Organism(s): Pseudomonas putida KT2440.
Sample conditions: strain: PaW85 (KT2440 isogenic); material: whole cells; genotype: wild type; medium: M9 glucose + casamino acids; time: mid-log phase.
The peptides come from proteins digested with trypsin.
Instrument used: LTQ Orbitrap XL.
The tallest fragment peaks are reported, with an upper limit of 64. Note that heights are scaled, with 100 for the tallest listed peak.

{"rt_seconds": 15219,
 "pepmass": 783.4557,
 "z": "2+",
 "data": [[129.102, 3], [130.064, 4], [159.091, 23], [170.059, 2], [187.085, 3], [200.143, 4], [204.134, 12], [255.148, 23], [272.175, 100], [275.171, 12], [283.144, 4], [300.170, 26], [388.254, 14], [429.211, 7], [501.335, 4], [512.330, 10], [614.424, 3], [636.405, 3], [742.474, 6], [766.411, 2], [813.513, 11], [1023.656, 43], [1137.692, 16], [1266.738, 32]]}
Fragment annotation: 204.134 y2, 275.171 y3, 388.254 y4, 501.335 y5, 614.424 y6, 742.474 y7, 813.513 y8, 1023.656 y10, 512.330 y10^2, 1137.692 y11, 1266.738 y12, 300.170 b2, 429.211 b3, 129.102 y1-18, 272.175 a2, 636.405 int. PLAQLI, 159.091 immonium W
ID: WIENPLAQLILAGK - near certain, 99%
Cleavages seen: 10 of 13 | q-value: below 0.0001 | Organism: Pseudomonas putida | Observed mass: 1564.897 Da